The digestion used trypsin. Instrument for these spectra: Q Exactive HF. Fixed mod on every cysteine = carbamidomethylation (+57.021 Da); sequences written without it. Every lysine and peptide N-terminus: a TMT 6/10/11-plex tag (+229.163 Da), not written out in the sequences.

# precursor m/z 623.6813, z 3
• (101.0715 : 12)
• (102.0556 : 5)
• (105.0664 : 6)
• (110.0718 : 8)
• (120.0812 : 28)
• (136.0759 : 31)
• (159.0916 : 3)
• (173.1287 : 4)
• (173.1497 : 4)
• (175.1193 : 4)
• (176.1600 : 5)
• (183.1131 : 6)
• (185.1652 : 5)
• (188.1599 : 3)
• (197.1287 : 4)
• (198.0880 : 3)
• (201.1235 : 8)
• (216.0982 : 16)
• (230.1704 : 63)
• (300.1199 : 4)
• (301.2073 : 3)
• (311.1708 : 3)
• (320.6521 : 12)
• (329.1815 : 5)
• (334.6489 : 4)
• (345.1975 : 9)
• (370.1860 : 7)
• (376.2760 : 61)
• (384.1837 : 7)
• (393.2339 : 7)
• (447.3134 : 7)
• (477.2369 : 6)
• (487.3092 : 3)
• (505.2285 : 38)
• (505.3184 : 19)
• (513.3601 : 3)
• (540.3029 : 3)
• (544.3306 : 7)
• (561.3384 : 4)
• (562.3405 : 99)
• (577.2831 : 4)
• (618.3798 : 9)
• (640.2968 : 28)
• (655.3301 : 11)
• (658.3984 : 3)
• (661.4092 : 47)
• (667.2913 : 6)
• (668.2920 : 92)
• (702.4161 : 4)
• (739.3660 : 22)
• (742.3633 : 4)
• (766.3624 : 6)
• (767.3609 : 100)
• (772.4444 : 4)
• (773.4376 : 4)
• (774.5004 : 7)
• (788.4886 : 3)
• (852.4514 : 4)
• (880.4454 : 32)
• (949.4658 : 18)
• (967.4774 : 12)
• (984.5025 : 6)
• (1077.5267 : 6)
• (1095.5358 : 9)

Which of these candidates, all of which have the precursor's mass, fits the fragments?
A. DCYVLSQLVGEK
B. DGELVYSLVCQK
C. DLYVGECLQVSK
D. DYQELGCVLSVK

Option: A; peptide: DCYVLSQLVGEK.

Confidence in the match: 0.99
Annotation:
101.0715 → Imm-Q
102.0556 → Imm-E
136.0759 → Imm-Y
173.1287 → int. LS-CO
183.1131 → int. LS-H2O
198.0880 → int. SQ-H2O
201.1235 → int. LS
216.0982 → int. SQ
230.1704 → cleaved tag
311.1708 → int. LSQ-H2O
329.1815 → int. LSQ
345.1975 → b1+
376.2760 → y1+
477.2369 → a2+
487.3092 → y2-H2O+
505.2285 → b2+
505.3184 → y2+
544.3306 → y3-H2O+
562.3405 → y3+
640.2968 → a3+
661.4092 → y4+
668.2920 → b3+
739.3660 → a4+
767.3609 → b4+
774.5004 → y5+
852.4514 → a5+
880.4454 → b5+
949.4658 → b6-H2O+
967.4774 → b6+
1077.5267 → b7-H2O+
1095.5358 → b7+